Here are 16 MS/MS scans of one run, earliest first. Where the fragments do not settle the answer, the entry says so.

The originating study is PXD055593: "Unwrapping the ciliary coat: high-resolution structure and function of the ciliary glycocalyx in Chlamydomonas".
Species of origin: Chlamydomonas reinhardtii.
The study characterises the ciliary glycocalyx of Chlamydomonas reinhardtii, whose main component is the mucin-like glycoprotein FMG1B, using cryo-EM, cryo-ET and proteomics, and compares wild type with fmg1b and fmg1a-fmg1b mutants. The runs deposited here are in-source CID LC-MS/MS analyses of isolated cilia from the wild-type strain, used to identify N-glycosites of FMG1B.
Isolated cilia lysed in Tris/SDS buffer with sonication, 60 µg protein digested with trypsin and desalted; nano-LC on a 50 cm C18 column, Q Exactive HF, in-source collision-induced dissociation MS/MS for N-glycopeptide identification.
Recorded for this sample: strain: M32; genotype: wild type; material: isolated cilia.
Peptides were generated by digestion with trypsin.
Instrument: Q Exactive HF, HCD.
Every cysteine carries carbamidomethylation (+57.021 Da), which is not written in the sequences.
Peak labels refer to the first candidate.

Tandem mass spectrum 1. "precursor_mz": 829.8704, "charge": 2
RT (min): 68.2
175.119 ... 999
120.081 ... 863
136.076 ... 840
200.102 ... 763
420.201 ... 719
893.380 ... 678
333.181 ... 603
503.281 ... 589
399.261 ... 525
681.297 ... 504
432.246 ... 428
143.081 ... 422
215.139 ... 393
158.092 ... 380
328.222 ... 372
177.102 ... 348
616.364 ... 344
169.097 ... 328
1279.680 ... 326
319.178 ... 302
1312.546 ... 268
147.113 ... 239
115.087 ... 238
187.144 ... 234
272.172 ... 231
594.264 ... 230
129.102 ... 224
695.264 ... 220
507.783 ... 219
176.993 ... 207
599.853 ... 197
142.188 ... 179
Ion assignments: {"175.119": "y1 +R", "594.264": "y5", "681.297": "y6 +S", "893.380": "y8 +PD", "1312.546": "y12", "143.081": "b2 +AA", "200.102": "b3 +G", "158.092": "y1-NH3", "115.087": "a2", "169.097": "AP internal", "120.081": "imm(F)", "136.076": "imm(Y)"}
Sequence: AAGFYANAPDSATSCR (confidence 90%)
Elemental formula: C69H103N21O25S | Calculated monoisotopic mass: 1657.7155 Da | Precursor neutral mass: 1657.726 Da | Termini: one end was not made by the enzyme

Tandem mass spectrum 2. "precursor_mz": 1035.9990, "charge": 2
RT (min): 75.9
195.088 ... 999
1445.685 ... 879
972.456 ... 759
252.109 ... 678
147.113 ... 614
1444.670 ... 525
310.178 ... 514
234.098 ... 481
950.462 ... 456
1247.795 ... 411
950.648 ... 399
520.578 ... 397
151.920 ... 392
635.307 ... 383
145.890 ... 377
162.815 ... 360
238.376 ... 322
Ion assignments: {"147.113": "y1 +K", "310.178": "y2 +Y", "195.088": "b2 +HG", "252.109": "b3 +G", "1444.670": "b14", "234.098": "b3-H2O", "1445.685": "b14 M+1"}
Sequence: HGGPPPMRPSAPFDGASTYK via the M+1 peak (confidence 90%)
Elemental formula: C92H136N26O27S | Calculated monoisotopic mass: 2068.9789 Da | Precursor neutral mass: 2069.983 Da (M+1 peak)

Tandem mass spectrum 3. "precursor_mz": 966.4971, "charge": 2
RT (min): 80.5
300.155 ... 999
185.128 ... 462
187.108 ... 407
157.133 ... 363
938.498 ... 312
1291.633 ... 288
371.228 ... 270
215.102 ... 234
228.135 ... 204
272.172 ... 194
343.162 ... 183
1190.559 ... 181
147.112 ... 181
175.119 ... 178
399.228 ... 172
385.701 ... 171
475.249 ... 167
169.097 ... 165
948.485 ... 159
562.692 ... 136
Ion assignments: {"147.112": "y1 +K", "475.249": "y4 +DNV", "1190.559": "y11", "1291.633": "y12 +T", "185.128": "b2 +AL", "300.155": "b3 +D", "399.228": "b4 +V", "157.133": "a2", "371.228": "a4", "187.108": "DV-CO internal", "215.102": "DV internal", "228.135": "VQ internal", "343.162": "DVQ internal"}
Sequence: ALDVQITDAANESKDNVK via the M+1 peak (confidence 90%)
Elemental formula: C80H135N23O32 | Calculated monoisotopic mass: 1929.9643 Da | Precursor neutral mass: 1930.980 Da (M+1 peak)

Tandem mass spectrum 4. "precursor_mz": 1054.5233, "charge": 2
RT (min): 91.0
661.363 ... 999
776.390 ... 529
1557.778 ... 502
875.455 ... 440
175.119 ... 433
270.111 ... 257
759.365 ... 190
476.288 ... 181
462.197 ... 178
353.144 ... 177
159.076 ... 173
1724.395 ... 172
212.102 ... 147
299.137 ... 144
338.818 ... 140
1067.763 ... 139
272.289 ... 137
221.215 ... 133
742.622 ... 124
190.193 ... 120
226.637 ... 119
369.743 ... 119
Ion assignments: {"175.119": "y1 +R", "476.288": "y4 +STL", "661.363": "y6 +GQ", "776.390": "y7 +N(deam)", "875.455": "y8 +V", "1557.778": "y15", "159.076": "b2 +SA", "759.365": "y7-NH3", "299.137": "b4-H2O", "462.197": "b5-H2O"}
Sequence: SAGTYAPGDTVNVVN(deam)GQSTLR (confidence 90%)
Elemental formula: C88H142N26O34 | Calculated monoisotopic mass: 2107.0182 Da | Precursor neutral mass: 2107.032 Da

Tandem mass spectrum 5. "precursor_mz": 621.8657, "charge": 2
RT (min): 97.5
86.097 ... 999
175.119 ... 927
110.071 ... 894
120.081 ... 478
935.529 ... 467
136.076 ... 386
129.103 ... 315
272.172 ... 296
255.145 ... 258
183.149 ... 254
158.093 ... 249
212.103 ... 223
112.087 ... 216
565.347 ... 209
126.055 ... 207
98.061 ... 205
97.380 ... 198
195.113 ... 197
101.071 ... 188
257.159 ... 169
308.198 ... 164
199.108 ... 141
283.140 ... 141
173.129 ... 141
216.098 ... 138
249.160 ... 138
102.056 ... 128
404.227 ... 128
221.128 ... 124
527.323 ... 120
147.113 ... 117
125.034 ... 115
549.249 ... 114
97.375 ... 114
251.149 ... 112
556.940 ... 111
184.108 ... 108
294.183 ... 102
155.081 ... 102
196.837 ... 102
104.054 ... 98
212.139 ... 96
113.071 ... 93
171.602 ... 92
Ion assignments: {"175.119": "y1 +R", "272.172": "y2 +P", "565.347": "y5 +PPV", "935.529": "y9", "195.113": "b2 +PP", "308.198": "b3 +L", "158.093": "y1-NH3", "255.145": "y2-NH3", "294.183": "PPV internal", "86.097": "imm(L/I)", "112.087": "imm(R-NH3)"}
Sequence: PPLPTATPPVPR (confidence 70%)
Precursor neutral mass: 1241.717 Da

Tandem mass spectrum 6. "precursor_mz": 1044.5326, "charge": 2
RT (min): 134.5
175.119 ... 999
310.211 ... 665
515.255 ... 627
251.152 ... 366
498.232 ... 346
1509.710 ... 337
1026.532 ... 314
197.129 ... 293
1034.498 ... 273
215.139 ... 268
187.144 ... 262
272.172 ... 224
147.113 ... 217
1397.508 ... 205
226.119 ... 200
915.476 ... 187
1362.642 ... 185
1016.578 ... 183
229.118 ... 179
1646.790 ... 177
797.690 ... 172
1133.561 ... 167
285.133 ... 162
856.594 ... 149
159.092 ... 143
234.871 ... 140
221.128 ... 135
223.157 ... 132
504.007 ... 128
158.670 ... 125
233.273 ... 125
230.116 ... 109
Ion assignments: {"175.119": "y1 +R", "515.255": "y4 +PQD", "1034.498": "y8", "1133.561": "y9 +V", "1362.642": "y11 +ND", "1509.710": "y12 +F", "215.139": "b2 +LT", "498.232": "y4-NH3", "197.129": "b2-H2O", "310.211": "b3-H2O", "187.144": "a2", "223.157": "LH-CO internal", "226.119": "PQ internal", "251.152": "LH internal", "285.133": "HF internal"}
Sequence: LTILHFNDVYNIEPQDR via the M+1 peak (confidence 90%)
Elemental formula: C94H143N25O29 | Calculated monoisotopic mass: 2086.0484 Da | Precursor neutral mass: 2087.051 Da (M+1 peak)

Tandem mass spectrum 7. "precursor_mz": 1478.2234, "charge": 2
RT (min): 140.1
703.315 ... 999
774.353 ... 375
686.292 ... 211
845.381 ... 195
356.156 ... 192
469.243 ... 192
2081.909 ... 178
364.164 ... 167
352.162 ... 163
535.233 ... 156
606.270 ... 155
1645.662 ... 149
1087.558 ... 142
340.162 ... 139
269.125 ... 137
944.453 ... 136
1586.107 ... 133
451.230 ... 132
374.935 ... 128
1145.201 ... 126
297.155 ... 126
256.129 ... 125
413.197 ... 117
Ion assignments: {"364.164": "y3 +CGK", "535.233": "y5 +GN", "606.270": "y6 +A", "703.315": "y7 +P", "774.353": "y8 +A", "845.381": "y9 +A", "944.453": "y10 +V", "686.292": "y7-NH3", "297.155": "b3-H2O", "469.243": "b5-H2O", "269.125": "PGN internal", "340.162": "PAGN internal", "352.162": "FGF internal"}
Sequence: INSATTTALPGNTVCFGFSAVAAPAGNCGK via the M+1 peak (confidence 55%)
Precursor neutral mass: 2954.432 Da (M+1 peak)

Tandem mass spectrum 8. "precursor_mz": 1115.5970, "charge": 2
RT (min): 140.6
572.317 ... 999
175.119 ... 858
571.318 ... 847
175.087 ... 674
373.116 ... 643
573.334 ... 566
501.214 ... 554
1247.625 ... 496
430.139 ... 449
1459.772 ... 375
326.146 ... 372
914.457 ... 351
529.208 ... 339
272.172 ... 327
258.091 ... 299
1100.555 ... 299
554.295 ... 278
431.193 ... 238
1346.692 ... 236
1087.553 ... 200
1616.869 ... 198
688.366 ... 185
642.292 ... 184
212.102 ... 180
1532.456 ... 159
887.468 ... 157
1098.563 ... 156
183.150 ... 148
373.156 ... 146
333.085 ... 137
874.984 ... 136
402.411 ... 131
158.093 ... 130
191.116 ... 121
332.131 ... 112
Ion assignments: {"175.119": "y1 +R", "573.334": "y5", "688.366": "y6 +D", "914.457": "y8 +PE", "1100.555": "y10 +SV", "1247.625": "y11 +F", "1346.692": "y12 +V", "1459.772": "y13 +L", "158.093": "y1-NH3", "333.085": "CDG internal", "373.116": "PCD internal", "430.139": "PCDG internal", "501.214": "KPCD internal", "529.208": "PCDGV internal", "642.292": "PCDGVL internal"}
Sequence: IKPCDGVLVFSVPEDVAVER via the M+1 peak (confidence 90%)
Elemental formula: C99H161N25O31S | Calculated monoisotopic mass: 2228.1511 Da | Precursor neutral mass: 2229.179 Da (M+1 peak)

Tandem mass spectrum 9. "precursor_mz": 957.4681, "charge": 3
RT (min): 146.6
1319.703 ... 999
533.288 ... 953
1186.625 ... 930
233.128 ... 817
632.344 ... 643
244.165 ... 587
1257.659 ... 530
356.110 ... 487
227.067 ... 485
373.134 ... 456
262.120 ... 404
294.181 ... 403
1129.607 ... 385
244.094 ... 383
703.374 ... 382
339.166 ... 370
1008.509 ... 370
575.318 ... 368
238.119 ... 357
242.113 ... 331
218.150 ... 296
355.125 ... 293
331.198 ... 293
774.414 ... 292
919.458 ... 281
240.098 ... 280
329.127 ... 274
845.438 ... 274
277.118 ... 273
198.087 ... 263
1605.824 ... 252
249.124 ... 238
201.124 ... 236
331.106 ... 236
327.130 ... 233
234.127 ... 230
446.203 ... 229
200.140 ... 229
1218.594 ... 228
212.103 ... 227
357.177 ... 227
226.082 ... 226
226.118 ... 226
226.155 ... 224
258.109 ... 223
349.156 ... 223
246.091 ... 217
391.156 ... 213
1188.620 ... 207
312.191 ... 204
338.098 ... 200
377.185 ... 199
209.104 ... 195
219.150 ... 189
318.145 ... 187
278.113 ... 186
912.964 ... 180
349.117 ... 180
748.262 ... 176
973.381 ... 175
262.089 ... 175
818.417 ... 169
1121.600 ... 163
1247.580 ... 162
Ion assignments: {"533.288": "y4", "818.417": "y7 +GLD", "919.458": "y8 +T", "1129.607": "y10 +PI", "1186.625": "y11 +G", "1257.659": "y12 +A", "1605.824": "y15 +PNH", "244.094": "b2 +QD", "373.134": "b3 +E", "1218.594": "b23²⁺", "845.438": "y16-NH3²⁺", "226.082": "b2-H2O", "227.067": "b2-NH3", "355.125": "b3-H2O", "356.110": "b3-NH3", "748.262": "b6-NH3", "226.118": "AGP internal", "294.181": "PIT-H2O internal", "312.191": "PIT internal"}
Sequence: QDEMNFEVLGTPNHAGPITGLDVCVR via the M+1 peak (confidence 85%)
Elemental formula: C122H193N35O41S2 | Calculated monoisotopic mass: 2868.3535 Da | Precursor neutral mass: 2869.382 Da (M+1 peak)

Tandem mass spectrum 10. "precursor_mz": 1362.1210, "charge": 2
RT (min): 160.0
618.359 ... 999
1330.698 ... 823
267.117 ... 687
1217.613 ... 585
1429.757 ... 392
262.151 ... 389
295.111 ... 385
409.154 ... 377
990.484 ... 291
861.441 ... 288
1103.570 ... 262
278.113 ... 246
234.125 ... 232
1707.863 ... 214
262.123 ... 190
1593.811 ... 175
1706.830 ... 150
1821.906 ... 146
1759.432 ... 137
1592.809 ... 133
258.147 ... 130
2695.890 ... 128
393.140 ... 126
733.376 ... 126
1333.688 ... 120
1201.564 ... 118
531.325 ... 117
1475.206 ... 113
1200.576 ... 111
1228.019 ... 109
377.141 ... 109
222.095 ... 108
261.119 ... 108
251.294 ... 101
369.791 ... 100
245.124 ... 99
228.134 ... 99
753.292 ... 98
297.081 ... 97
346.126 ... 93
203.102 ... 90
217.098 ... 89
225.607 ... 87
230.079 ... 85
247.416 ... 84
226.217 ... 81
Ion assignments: {"262.151": "y2 +SR", "531.325": "y5 +GLV", "618.359": "y6 +S", "861.441": "y8 +QD", "990.484": "y9 +E", "1103.570": "y10 +L", "1217.613": "y11 +N", "1330.698": "y12 +L", "1429.757": "y13 +V", "1821.906": "y16 +DNY", "295.111": "b2 +MY", "409.154": "b3 +N", "245.124": "y2-NH3", "1200.576": "y11-NH3", "267.117": "a2", "228.134": "LN internal", "230.079": "DN internal", "258.147": "SGL internal", "278.113": "YN internal", "346.126": "DTE internal", "393.140": "DNY internal"}
Sequence: MYNFDTEDNYVLNLEQDSGLVSR via the M+1 peak (confidence 85%); MYNFDTEDN(deam)YVLNLEQDSGLVSR (confidence 10%)
Elemental formula: C117H176N30O43S | Calculated monoisotopic mass: 2721.2228 Da | Precursor neutral mass: 2722.227 Da (M+1 peak)

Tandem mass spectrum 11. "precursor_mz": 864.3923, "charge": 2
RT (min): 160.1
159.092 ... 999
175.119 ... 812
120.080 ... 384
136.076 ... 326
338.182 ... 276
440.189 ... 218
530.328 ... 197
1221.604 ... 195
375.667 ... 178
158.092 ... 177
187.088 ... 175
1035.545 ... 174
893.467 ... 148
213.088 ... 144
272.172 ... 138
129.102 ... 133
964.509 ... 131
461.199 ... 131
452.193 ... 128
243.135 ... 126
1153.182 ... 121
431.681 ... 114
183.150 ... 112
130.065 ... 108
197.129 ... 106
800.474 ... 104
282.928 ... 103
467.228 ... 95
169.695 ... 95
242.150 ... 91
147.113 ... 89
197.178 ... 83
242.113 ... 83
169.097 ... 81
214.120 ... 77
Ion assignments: {"175.119": "y1 +R", "338.182": "y2 +Y", "467.228": "y3 +E", "893.467": "y7", "964.509": "y8 +A", "1035.545": "y9 +A", "1221.604": "y11 +GE", "158.092": "y1-NH3", "214.120": "AAA internal", "243.135": "LE internal", "136.076": "imm(Y)", "159.092": "imm(W)"}
Sequence: DGWM(ox)GEAAALLEEYR via the M+1 peak (confidence 98%)
Elemental formula: C75H111N19O26S | Calculated monoisotopic mass: 1725.7668 Da | Precursor neutral mass: 1726.770 Da (M+1 peak)

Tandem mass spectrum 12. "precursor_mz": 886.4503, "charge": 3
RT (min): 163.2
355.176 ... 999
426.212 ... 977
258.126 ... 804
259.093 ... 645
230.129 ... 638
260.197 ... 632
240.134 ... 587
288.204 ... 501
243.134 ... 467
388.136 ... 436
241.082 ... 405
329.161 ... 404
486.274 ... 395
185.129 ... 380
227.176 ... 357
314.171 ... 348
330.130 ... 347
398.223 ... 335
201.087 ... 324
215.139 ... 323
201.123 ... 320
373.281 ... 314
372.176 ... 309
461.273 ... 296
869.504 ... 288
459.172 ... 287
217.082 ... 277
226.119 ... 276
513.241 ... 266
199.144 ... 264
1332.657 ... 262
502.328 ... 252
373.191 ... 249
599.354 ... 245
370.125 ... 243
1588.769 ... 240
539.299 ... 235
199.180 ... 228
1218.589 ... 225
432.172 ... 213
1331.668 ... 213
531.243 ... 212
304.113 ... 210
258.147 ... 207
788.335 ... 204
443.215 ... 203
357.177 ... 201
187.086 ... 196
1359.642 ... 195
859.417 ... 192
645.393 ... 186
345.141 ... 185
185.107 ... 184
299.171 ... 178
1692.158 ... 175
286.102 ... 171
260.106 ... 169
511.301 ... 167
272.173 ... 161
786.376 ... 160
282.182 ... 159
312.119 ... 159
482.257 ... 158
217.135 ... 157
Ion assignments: {"260.197": "y2 +LK", "373.281": "y3 +L", "502.328": "y4 +E", "1218.589": "y10", "1331.668": "y11 +L", "1588.769": "y13 +EK", "355.176": "b3 +PAW", "426.212": "b4 +A", "539.299": "b5 +L", "786.376": "y13-NH3²⁺", "511.301": "a5", "286.102": "SSE-H2O internal", "304.113": "SSE internal", "312.119": "EEA-H2O internal", "329.161": "AWA internal", "330.130": "EEA internal", "345.141": "SEQ internal", "357.177": "EQV internal", "370.125": "EEE-H2O internal", "372.176": "LEE internal", "388.136": "EEE internal", "432.172": "SSEQ internal", "443.215": "LEEA internal", "459.172": "EEAE internal"}
Sequence: PAWALSSEQVEKLEEAEEEELLK (confidence 90%)
Elemental formula: C117H185N27O43 | Calculated monoisotopic mass: 2656.3120 Da | Precursor neutral mass: 2656.329 Da

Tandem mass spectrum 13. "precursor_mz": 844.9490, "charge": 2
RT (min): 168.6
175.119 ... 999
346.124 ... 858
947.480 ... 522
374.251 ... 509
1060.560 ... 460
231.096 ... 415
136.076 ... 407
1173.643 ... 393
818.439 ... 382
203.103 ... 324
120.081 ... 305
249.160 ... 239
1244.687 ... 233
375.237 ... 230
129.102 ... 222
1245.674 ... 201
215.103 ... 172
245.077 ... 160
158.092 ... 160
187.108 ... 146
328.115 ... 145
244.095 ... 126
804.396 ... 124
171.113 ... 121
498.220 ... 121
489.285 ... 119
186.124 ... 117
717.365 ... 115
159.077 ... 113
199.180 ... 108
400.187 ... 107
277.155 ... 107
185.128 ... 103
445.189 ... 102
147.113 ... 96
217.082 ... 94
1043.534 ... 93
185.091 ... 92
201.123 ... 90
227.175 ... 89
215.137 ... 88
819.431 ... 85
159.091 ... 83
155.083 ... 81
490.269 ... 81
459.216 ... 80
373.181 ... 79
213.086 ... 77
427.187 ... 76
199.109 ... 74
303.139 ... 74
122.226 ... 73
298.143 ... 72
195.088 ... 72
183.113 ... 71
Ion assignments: {"175.119": "y1 +R", "374.251": "y3 +AK", "489.285": "y4 +D", "818.439": "y7 +SLE", "947.480": "y8 +E", "1060.560": "y9 +I", "1173.643": "y10 +L", "1244.687": "y11 +A", "231.096": "b2 +TE", "346.124": "b3 +D", "445.189": "b4 +V", "158.092": "y1-NH3", "1043.534": "y9-NH3", "213.086": "b2-H2O", "328.115": "b3-H2O", "427.187": "b4-H2O", "498.220": "b5-H2O", "203.103": "a2", "171.113": "VA internal", "183.113": "SL-H2O internal", "185.128": "AL internal", "187.108": "DV-CO internal", "199.180": "LI-CO internal", "201.123": "SL internal", "215.103": "DV internal", "217.082": "ES internal", "227.175": "LI internal", "245.077": "ED internal"}
Sequence: TEDVALIESLEDAKR (confidence 99%)
Elemental formula: C71H121N19O28 | Calculated monoisotopic mass: 1687.8628 Da | Precursor neutral mass: 1687.883 Da | Termini: one end was not made by the enzyme

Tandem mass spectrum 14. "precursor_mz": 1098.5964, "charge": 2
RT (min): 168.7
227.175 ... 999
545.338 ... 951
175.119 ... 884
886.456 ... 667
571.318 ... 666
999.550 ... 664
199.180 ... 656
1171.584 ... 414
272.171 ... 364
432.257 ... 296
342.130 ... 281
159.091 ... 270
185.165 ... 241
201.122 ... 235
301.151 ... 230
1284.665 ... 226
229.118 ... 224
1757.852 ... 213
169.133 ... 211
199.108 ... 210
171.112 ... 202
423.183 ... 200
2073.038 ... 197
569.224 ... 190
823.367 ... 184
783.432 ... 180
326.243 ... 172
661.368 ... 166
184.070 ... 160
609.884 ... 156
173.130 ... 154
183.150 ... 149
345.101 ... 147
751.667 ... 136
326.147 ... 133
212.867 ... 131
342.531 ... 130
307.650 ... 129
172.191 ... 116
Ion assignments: {"175.119": "y1 +R", "432.257": "y4 +GSL", "545.338": "y5 +I", "886.456": "y8 +PED", "999.550": "y9 +L", "1171.584": "y11 +GD", "1284.665": "y12 +L", "227.175": "b2 +LL", "326.243": "b3 +V", "783.432": "b7", "199.180": "a2", "171.112": "LG internal", "173.130": "SL-CO internal", "201.122": "SL internal", "229.118": "LD internal", "342.130": "PED internal", "345.101": "DDN internal"}
Sequence: LLVLDDNQLGDLPEDIGSLR via the M+1 peak (confidence 95%)
Elemental formula: C95H159N25O34 | Calculated monoisotopic mass: 2194.1481 Da | Precursor neutral mass: 2195.178 Da (M+1 peak)

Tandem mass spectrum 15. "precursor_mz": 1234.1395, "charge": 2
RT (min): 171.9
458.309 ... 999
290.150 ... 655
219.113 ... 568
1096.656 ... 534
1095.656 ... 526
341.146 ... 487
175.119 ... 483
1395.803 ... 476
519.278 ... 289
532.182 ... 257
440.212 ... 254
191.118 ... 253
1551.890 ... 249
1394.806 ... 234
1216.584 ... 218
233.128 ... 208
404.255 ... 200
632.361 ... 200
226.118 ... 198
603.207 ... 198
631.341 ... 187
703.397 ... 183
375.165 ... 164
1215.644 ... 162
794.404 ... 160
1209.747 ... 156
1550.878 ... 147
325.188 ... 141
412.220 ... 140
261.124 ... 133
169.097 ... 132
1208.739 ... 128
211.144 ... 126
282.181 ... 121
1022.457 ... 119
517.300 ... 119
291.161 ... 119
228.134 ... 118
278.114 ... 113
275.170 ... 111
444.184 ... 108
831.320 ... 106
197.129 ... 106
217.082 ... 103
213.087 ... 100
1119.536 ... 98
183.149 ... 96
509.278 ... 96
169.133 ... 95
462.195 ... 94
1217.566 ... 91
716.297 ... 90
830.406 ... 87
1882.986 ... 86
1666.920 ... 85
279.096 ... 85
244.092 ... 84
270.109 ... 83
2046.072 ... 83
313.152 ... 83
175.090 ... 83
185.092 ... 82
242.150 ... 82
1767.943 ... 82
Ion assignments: {"175.119": "y1 +R", "458.309": "y4 +GLL", "1095.656": "y10", "1208.739": "y11 +I", "1394.806": "y13 +GE", "1550.878": "y15 +GV", "219.113": "b2 +AF", "290.150": "b3 +A", "191.118": "a2", "282.181": "IPA internal", "1096.656": "y10 M+1", "1209.747": "y11 M+1", "1395.803": "y13 M+1", "1551.890": "y15 M+1"}
Sequence: AFAMYDTDGVGEIPALQLDGLLR via the M+2 peak (confidence 90%)
Elemental formula: C110H173N27O35S | Calculated monoisotopic mass: 2464.2308 Da | Precursor neutral mass: 2466.264 Da (M+2 peak)

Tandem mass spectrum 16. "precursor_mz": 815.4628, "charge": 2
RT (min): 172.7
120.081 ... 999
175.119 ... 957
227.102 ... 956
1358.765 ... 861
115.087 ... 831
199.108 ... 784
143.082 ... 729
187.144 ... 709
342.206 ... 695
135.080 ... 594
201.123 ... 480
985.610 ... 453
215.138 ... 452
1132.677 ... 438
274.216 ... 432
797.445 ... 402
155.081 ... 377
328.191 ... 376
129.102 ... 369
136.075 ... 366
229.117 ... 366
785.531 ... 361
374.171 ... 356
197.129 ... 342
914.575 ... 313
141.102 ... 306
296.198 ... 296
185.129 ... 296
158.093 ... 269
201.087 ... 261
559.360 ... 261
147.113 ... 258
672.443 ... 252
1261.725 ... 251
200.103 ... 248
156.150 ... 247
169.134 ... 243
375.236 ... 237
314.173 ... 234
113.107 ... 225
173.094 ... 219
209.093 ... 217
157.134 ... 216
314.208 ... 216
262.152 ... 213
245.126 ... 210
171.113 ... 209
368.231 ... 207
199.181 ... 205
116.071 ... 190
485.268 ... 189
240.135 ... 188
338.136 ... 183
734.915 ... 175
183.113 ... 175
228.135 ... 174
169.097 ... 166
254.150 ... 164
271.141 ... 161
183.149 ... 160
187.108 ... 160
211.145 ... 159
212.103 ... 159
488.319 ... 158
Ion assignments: {"175.119": "y1 +R", "262.152": "y2 +S", "375.236": "y3 +L", "488.319": "y4 +L", "559.360": "y5 +A", "672.443": "y6 +L", "785.531": "y7 +L", "914.575": "y8 +E", "985.610": "y9 +A", "1132.677": "y10 +F", "1261.725": "y11 +E", "1358.765": "y12 +P", "143.082": "b2 +AA", "271.141": "b3 +Q", "158.093": "y1-NH3", "245.126": "y2-NH3", "734.915": "y13-H2O²⁺", "115.087": "a2", "296.198": "LLS-H2O internal", "314.173": "AEL internal", "314.208": "LLS internal", "374.171": "PEF internal", "120.081": "imm(F)"}
Sequence: AAQPEFAELLALLSR via the M+1 peak (confidence 99%)
Elemental formula: C74H121N19O22 | Calculated monoisotopic mass: 1627.8934 Da | Precursor neutral mass: 1628.911 Da (M+1 peak)